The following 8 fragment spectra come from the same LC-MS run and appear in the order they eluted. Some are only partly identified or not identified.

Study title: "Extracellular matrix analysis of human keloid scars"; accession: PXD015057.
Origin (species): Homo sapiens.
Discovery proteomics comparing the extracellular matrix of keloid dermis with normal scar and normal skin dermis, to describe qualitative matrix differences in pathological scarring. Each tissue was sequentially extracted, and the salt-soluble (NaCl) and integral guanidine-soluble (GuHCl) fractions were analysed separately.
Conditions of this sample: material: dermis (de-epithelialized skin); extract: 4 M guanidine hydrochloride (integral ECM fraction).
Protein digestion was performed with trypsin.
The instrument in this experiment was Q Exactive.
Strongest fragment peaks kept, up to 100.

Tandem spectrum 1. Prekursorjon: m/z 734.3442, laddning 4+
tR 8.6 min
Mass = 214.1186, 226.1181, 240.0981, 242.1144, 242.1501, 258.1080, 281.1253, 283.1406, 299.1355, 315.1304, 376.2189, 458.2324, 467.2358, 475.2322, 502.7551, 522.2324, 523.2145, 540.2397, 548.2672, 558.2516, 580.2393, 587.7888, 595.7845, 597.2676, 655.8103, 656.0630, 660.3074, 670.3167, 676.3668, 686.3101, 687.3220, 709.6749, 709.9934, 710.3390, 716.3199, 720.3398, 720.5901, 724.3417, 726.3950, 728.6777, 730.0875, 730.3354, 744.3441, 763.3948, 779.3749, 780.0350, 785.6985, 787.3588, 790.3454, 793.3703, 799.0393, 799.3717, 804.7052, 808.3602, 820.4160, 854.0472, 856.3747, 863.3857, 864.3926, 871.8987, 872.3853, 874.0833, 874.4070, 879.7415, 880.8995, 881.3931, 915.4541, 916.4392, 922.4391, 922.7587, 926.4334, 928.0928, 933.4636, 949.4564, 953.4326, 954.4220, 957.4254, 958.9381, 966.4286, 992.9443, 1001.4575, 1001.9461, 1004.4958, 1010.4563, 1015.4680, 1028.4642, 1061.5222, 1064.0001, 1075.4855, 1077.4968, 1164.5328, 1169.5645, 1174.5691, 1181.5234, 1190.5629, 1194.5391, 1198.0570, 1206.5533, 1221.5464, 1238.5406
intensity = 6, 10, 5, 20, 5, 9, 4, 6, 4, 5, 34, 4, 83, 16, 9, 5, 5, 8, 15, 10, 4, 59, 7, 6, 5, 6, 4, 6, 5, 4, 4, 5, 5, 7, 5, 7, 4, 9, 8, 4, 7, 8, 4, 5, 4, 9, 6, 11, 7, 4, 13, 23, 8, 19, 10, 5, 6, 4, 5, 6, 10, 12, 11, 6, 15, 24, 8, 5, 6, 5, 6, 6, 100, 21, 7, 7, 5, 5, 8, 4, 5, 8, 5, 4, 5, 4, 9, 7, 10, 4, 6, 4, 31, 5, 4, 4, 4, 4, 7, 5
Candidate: GP[Oxidation]SGPQGPGGPP[Oxidation]GP[Oxidation]KGNSGEP[Oxidation]GAP[Oxidation]GSKGDTGAK
How sure: very weak
Not ruled out: GPSGP[Oxidation]QGPGGPP[Oxidation]GP[Oxidation]KGNSGEP[Oxidation]GAP[Oxidation]GSKGDTGAK [very weak]; GP[Oxidation]SGPQGPGGP[Oxidation]P[Oxidation]GPKGNSGEP[Oxidation]GAP[Oxidation]GSKGDTGAK [very weak]; GPSGP[Oxidation]QGPGGP[Oxidation]P[Oxidation]GPKGNSGEP[Oxidation]GAP[Oxidation]GSKGDTGAK [very weak]
These differ only in where the modification sits.
Peak assignments (best match): 226.1181 is int(PQ); 240.0981 is b3-H2O; 242.1144 is int(SGP); 242.1501 is int(P[Oxidation]K); 258.1080 is b3; 283.1406 is int(GPQ); 299.1355 is int(GAP[Oxidation]G); 315.1304 is b4; 376.2189 is y4; 458.2324 is y10-H2O++; 467.2358 is y10++; 502.7551 is y11++; 522.2324 is b6-H2O; 523.2145 is b6-NH3; 540.2397 is b6; 548.2672 is y6; 558.2516 is int(P[Oxidation]GSKGD); 580.2393 is b7-NH3; 587.7888 is y13++; 597.2676 is b7; 676.3668 is y7; 687.3220 is b16++; 709.6749 is y23+++; 724.3417 is y16++; 728.6777 is y24+++; 730.0875 is prec-NH3++++; 730.3354 is prec-NH3++++ iso1; 744.3441 is b17++; 763.3948 is y8; 780.0350 is y26+++; 790.3454 is b10-H2O; 799.0393 is y27+++; 799.3717 is y27+++ iso1; 808.3602 is b10; 820.4160 is y9; 871.8987 is b20-H2O++; 872.3853 is b20-NH3++; 874.0833 is y29+++; 880.8995 is b20++; 915.4541 is y10-H2O; 916.4392 is y10-NH3; 933.4636 is y10; 957.4254 is b22-NH3++; 958.9381 is y21++; 992.9443 is b23-NH3++; 1001.4575 is b23++; 1004.4958 is y11; 1015.4680 is y22++; 1061.5222 is y12; 1064.0001 is y23++; 1075.4855 is b13; 1169.5645 is y26++; 1174.5691 is y13; 1198.0570 is y27++

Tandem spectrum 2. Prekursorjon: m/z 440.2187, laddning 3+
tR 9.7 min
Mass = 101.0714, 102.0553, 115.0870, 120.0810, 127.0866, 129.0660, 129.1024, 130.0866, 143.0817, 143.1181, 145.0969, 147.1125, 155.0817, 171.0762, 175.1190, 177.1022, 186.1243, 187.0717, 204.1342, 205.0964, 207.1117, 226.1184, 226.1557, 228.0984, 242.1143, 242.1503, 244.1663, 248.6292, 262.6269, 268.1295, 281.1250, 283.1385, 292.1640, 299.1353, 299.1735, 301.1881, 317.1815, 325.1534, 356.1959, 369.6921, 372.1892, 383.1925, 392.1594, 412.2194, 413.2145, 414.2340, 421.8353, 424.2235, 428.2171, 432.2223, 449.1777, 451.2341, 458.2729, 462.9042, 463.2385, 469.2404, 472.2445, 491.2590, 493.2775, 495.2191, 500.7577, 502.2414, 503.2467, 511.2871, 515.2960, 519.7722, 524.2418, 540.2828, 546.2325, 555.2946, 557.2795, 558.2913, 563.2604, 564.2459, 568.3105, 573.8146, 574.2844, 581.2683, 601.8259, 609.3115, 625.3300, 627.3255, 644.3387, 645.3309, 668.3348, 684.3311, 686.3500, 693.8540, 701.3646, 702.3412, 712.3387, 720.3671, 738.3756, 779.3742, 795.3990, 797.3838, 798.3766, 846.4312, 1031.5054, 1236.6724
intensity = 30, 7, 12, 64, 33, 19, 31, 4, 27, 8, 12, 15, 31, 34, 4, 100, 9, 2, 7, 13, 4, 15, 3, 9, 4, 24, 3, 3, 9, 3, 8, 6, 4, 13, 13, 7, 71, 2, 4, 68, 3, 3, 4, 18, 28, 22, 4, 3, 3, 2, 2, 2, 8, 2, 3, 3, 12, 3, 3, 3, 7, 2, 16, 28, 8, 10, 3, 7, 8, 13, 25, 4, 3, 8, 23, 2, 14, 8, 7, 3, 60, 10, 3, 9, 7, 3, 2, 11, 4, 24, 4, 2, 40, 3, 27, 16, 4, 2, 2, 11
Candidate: GPSGPQGP[Oxidation]GGPP[Oxidation]GPK
How sure: moderate
Peak assignments: 101.0714 is imm(Q); 127.0866 is a2; 129.1024 is y1-H2O; 130.0866 is y1-NH3; 147.1125 is y1; 155.0817 is b2; 226.1557 is y2-H2O; 228.0984 is int(GP[Oxidation]G); 242.1143 is b3; 244.1663 is y2; 268.1295 is int(GPP[Oxidation]); 281.1250 is b4-H2O; 283.1385 is int(GPQ); 299.1353 is b4; 301.1881 is y3; 369.6921 is y8++; 414.2340 is y4; 495.2191 is int(P[Oxidation]GGPP[Oxidation]G); 502.2414 is y11-NH3++; 511.2871 is y5; 524.2418 is b6; 563.2604 is b7-H2O; 564.2459 is b7-NH3; 568.3105 is y6; 581.2683 is b7; 625.3300 is y7; 738.3756 is y8; 795.3990 is y9

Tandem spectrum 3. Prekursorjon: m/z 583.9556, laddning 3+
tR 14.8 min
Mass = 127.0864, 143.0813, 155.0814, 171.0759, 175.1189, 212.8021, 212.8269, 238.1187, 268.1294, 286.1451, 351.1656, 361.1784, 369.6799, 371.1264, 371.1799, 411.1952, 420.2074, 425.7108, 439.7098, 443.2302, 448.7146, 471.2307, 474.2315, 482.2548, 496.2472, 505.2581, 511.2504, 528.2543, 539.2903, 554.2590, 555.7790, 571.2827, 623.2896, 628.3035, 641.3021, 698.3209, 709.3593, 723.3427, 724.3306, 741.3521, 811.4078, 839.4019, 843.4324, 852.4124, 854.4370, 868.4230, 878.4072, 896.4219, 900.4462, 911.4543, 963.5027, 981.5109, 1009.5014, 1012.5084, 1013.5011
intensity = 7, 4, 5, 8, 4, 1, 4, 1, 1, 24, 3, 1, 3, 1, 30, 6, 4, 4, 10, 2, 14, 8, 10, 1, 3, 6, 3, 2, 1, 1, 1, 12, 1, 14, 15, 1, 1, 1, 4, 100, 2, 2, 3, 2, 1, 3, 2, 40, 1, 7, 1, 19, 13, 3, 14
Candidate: GARGEP[Oxidation]GPTGLP[Oxidation]GPP[Oxidation]GER
How sure: moderate
Peak assignments: 127.0864 is int(GP-CO); 143.0813 is int(P[Oxidation]G-CO); 155.0814 is int(GP); 171.0759 is int(P[Oxidation]G); 175.1189 is y1; 268.1294 is int(P[Oxidation]GP); 286.1451 is y5++; 361.1784 is y3; 369.6799 is b8++; 371.1799 is y7++; 411.1952 is b9-H2O++; 420.2074 is b9++; 439.7098 is b10-H2O++; 448.7146 is b10++; 471.2307 is b5; 474.2315 is y4; 496.2472 is b11-H2O++; 505.2581 is b11++; 554.2590 is y5-NH3; 571.2827 is y5; 623.2896 is b7-H2O; 628.3035 is y6; 641.3021 is b7; 723.3427 is y7-H2O; 724.3306 is y7-NH3; 741.3521 is y7; 811.4078 is y16++; 839.4019 is b9; 854.4370 is y8; 868.4230 is a10; 878.4072 is b10-H2O; 896.4219 is b10; 911.4543 is y9; 981.5109 is a11; 1009.5014 is b11; 1012.5084 is y10

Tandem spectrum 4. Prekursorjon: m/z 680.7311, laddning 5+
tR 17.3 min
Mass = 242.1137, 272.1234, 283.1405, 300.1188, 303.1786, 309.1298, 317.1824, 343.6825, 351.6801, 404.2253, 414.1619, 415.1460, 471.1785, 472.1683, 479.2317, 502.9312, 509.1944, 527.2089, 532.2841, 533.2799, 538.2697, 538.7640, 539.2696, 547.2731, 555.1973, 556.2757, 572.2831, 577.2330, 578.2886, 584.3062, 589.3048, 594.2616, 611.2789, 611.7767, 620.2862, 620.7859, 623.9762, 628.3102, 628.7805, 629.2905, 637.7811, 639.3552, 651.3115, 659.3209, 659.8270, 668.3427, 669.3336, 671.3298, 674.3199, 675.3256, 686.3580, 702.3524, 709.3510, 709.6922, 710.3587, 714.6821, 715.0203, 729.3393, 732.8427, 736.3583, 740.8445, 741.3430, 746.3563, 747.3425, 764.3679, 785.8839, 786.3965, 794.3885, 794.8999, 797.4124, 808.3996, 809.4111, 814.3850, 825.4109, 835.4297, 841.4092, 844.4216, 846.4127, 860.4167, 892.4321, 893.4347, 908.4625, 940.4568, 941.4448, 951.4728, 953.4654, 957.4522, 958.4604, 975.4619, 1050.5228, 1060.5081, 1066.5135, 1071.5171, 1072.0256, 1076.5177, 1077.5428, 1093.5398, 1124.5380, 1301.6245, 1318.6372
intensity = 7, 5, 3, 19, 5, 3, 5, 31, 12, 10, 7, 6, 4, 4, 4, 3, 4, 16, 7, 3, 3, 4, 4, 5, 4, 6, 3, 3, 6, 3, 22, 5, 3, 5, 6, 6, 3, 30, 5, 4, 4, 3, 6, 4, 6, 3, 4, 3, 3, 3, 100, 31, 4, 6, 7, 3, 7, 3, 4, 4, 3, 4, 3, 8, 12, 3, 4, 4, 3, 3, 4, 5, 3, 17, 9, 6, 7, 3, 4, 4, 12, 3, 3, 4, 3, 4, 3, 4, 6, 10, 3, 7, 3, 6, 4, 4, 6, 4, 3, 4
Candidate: GHNGLDGLKGQP[Oxidation]GAP[Oxidation]GVKGEP[Oxidation]GAP[Oxidation]GENGTPGQTGAR
How sure: very weak
Peak assignments: 242.1137 is int(QP[Oxidation]); 283.1405 is int(PGQ); 300.1188 is int(GEP[Oxidation]); 303.1786 is y3; 309.1298 is b3; 343.6825 is y7++; 404.2253 is y4; 414.1619 is int(P[Oxidation]GEN); 471.1785 is int(P[Oxidation]GENG); 479.2317 is b5; 532.2841 is y5; 539.2696 is b11++; 572.2831 is y6-NH3; 577.2330 is b6-NH3; 584.3062 is int(P[Oxidation]GVKGE); 589.3048 is y6; 594.2616 is b6; 620.2862 is y13-H2O++; 620.7859 is y13-NH3++; 629.2905 is y13++; 651.3115 is b14-NH3++; 659.8270 is b14++; 668.3427 is y7-H2O; 669.3336 is y7-NH3; 686.3580 is y7; 715.0203 is b23+++; 736.3583 is b16-NH3++; 740.8445 is y16-H2O++; 741.3430 is y16-NH3++; 746.3563 is b8-H2O; 747.3425 is b8-NH3; 764.3679 is b8; 785.8839 is b17-NH3++; 794.3885 is b17++; 844.4216 is y9; 940.4568 is y10-H2O; 941.4448 is y10-NH3; 951.4728 is b20++; 958.4604 is y10; 1060.5081 is b11-NH3; 1072.0256 is b23++; 1077.5428 is b11; 1301.6245 is b14-NH3; 1318.6372 is b14

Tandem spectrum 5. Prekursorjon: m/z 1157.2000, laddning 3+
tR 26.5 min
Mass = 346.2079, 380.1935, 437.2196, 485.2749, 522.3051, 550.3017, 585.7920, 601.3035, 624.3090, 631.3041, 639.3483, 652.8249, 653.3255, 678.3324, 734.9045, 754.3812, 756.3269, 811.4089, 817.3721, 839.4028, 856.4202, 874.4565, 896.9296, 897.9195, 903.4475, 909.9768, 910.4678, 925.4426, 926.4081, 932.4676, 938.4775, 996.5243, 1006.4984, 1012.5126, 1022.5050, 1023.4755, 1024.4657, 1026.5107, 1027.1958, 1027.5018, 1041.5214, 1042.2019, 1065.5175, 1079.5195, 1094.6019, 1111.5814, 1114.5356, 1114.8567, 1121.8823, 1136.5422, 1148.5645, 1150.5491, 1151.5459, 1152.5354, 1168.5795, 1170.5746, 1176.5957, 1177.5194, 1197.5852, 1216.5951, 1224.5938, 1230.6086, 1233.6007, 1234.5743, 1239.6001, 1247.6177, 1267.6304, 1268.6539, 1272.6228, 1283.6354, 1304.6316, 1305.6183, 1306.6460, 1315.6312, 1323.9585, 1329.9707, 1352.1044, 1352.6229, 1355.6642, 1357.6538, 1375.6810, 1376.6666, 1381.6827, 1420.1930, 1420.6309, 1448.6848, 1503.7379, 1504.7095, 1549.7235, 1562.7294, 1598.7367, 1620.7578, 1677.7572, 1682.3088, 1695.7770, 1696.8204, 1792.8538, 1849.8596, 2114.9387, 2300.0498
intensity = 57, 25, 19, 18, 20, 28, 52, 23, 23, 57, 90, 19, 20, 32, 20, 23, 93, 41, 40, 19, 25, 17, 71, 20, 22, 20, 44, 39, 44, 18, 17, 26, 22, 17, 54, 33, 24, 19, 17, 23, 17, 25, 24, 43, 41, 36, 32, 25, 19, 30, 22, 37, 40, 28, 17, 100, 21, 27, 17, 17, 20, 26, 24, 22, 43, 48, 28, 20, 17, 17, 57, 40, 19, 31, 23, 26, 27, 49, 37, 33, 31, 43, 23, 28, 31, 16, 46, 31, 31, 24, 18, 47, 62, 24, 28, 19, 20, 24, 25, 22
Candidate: GAP[Oxidation]GDRGEP[Oxidation]GPPGPAGFAGPPGADGQPGAKGEP[Oxidation]GDAGAK
How sure: very weak
Peak assignments: 346.2079 is y4; 380.1935 is int(PGPAG); 585.7920 is y13++; 631.3041 is y7; 678.3324 is y15++; 756.3269 is b8; 817.3721 is y9; 839.4028 is y19-H2O++; 896.9296 is y20++; 925.4426 is y21++; 926.4081 is b10; 1151.5459 is prec-NH3+++; 1170.5746 is y13; 1177.5194 is b13; 1272.6228 is y29++; 1355.6642 is y15; 1357.6538 is y31++; 1549.7235 is b17; 1562.7294 is b35++; 1598.7367 is y18; 1620.7578 is b18; 1677.7572 is b19; 1695.7770 is y19; 1792.8538 is y20; 1849.8596 is y21; 2114.9387 is b24; 2300.0498 is b26

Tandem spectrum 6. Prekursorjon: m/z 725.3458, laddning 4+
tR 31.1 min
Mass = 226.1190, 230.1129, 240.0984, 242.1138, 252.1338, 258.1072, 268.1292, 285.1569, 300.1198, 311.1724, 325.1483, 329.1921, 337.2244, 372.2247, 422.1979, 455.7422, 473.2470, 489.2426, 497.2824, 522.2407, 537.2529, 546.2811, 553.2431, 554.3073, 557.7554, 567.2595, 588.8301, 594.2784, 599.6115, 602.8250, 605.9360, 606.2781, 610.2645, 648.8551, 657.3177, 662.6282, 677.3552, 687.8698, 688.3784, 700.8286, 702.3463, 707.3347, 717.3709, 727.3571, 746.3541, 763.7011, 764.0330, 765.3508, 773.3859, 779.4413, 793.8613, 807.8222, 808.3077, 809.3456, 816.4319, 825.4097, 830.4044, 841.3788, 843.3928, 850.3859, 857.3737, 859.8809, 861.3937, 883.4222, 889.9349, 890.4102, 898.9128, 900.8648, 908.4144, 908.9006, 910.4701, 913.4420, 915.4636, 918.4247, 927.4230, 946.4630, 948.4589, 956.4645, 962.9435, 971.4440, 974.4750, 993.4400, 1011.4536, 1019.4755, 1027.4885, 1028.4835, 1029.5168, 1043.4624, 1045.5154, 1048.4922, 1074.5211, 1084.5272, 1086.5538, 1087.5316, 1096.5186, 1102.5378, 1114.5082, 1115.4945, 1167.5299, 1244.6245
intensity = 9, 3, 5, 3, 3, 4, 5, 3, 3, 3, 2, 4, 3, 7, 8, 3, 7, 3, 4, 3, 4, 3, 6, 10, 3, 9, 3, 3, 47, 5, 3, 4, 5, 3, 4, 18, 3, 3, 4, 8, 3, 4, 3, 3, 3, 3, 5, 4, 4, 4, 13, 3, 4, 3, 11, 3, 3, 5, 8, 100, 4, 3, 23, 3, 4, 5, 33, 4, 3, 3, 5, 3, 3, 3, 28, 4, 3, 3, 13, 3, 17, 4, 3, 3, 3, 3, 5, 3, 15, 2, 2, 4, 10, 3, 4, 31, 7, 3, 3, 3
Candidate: GPP[Oxidation]GPMGPPGLAGPP[Oxidation]GESGREGAP[Oxidation]GAEGSPGR
How sure: very weak
Peak assignments: 226.1190 is int(AGP); 240.0984 is int(EGA-H2O); 242.1138 is int(GAP[Oxidation]); 252.1338 is int(GPP); 258.1072 is int(EGA); 268.1292 is b3; 300.1198 is int(P[Oxidation]GE); 325.1483 is b4; 329.1921 is y3; 422.1979 is b5; 473.2470 is y5; 537.2529 is int(PMGPPG); 553.2431 is b6; 567.2595 is y18+++; 599.6115 is y19+++; 610.2645 is b7; 657.3177 is y14++; 700.8286 is y15++; 763.7011 is y25+++; 764.0330 is y25+++ iso1; 765.3508 is y16++; 793.8613 is y17++; 841.3788 is y18-H2O++; 843.3928 is y9; 850.3859 is y18++; 861.3937 is b10; 898.9128 is y19++; 918.4247 is y20-H2O++; 927.4230 is y20++; 956.4645 is b11-H2O; 962.9435 is y21++; 971.4440 is y11; 974.4750 is b11; 1019.4755 is y22++; 1028.4835 is b23++; 1045.5154 is b12; 1084.5272 is b13-H2O; 1096.5186 is y24++; 1102.5378 is b13

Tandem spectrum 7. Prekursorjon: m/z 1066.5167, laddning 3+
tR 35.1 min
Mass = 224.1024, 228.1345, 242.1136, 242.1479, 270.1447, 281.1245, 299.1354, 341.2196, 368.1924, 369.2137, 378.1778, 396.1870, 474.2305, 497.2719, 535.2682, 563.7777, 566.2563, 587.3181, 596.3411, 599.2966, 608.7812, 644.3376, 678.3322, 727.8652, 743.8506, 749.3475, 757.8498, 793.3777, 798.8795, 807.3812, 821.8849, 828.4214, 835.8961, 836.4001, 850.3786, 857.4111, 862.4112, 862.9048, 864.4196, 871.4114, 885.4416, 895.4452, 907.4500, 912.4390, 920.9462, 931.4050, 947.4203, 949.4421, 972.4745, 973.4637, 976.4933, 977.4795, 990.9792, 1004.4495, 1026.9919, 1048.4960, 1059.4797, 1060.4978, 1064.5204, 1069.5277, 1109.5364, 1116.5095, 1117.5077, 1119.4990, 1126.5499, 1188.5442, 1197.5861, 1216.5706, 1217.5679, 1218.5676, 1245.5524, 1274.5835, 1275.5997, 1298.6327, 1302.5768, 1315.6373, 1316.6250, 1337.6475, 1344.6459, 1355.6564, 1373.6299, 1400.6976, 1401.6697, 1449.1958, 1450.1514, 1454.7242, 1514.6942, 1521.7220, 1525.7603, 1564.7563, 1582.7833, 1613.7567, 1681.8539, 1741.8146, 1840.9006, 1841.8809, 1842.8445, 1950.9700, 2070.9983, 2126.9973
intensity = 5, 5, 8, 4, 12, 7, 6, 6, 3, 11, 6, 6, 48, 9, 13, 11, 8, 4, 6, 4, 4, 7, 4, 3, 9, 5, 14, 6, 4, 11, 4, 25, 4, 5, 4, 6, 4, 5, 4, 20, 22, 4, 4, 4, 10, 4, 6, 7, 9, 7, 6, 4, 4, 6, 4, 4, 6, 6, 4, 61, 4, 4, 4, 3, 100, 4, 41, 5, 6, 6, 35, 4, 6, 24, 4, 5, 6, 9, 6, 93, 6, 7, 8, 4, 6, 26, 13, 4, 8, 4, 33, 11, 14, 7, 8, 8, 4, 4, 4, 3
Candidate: GPSGPP[Oxidation]GPDGNKGEPGVVGAVGTAGPSGPSGLP[Oxidation]GER
How sure: moderate
Peak assignments: 224.1024 is b3-H2O; 228.1345 is int(VGA); 242.1136 is b3; 281.1245 is b4-H2O; 299.1354 is b4; 368.1924 is a5; 378.1778 is b5-H2O; 396.1870 is b5; 474.2305 is y4; 535.2682 is y11++; 563.7777 is y12++; 566.2563 is b7; 587.3181 is y5; 599.2966 is y13++; 644.3376 is y6; 678.3322 is y15++; 727.8652 is y16++; 828.4214 is y8; 885.4416 is y9; 972.4745 is y10; 1059.4797 is b12-H2O; 1069.5277 is y11; 1116.5095 is b13-H2O; 1117.5077 is b13-H2O iso1; 1126.5499 is y12; 1197.5861 is y13; 1245.5524 is b14-H2O; 1298.6327 is y14; 1337.6475 is y15-H2O; 1355.6564 is y15; 1454.7242 is y16; 1525.7603 is y17; 1582.7833 is y18; 1681.8539 is y19

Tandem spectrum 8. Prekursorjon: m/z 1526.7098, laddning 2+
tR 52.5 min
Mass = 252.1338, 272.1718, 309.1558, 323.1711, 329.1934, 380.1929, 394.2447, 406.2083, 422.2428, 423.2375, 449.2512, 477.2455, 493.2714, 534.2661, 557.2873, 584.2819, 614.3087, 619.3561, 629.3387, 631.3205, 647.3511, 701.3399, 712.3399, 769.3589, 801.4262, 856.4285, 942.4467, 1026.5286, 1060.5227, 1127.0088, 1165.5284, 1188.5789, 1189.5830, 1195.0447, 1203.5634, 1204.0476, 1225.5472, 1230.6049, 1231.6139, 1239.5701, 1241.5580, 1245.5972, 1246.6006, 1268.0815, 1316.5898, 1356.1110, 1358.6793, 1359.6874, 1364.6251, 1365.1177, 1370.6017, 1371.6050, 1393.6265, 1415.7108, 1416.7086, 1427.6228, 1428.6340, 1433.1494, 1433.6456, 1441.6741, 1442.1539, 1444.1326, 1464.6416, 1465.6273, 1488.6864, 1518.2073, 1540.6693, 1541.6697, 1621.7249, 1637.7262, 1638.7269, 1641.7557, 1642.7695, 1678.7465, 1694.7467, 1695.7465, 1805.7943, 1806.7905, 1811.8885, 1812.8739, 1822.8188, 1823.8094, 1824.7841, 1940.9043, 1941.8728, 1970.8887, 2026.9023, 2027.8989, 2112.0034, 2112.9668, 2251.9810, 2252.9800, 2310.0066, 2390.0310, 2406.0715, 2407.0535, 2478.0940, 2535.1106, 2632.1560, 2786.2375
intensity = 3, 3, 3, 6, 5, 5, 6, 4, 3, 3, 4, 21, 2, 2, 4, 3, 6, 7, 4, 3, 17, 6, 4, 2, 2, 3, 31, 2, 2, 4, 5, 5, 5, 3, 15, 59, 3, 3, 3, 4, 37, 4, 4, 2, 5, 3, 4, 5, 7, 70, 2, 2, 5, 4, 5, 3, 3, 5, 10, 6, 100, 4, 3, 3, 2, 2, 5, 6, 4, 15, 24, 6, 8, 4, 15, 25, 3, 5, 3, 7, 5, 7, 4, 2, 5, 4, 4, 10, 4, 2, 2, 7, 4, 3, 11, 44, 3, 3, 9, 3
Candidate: GLPGPPGAPGPQGFQGPP[Oxidation]GEP[Oxidation]GEP[Oxidation]GASGPMGPR
How sure: moderate
Peak assignments: 252.1338 is int(PGP); 272.1718 is y2; 309.1558 is int(GPPG); 323.1711 is int(PPGA); 329.1934 is y3; 380.1929 is int(PGPQ); 394.2447 is a5; 406.2083 is int(PGPPG); 422.2428 is b5; 477.2455 is int(PGPPGA); 557.2873 is y5; 584.2819 is int(PGPQGF); 614.3087 is y6; 619.3561 is a8; 629.3387 is b8-H2O; 647.3511 is b8; 701.3399 is y7; 801.4262 is b10; 942.4467 is y10; 1026.5286 is b12; 1241.5580 is y13; 1356.1110 is y29-NH3++; 1358.6793 is b15; 1359.6874 is b15 iso1; 1364.6251 is y29++; 1370.6017 is y14; 1371.6050 is y14 iso1; 1415.7108 is b16; 1416.7086 is b16 iso1; 1427.6228 is y15; 1428.6340 is y15 iso1; 1433.1494 is y31-NH3++; 1433.6456 is y31-NH3++ iso1; 1441.6741 is y31++; 1518.2073 is prec-NH3++; 1540.6693 is y16; 1541.6697 is y16 iso1; 1637.7262 is y17; 1638.7269 is y17 iso1; 1694.7467 is y18; 1695.7465 is y18 iso1; 1822.8188 is y19; 1823.8094 is y19 iso1; 2026.9023 is y21; 2027.8989 is y21 iso1; 2406.0715 is y25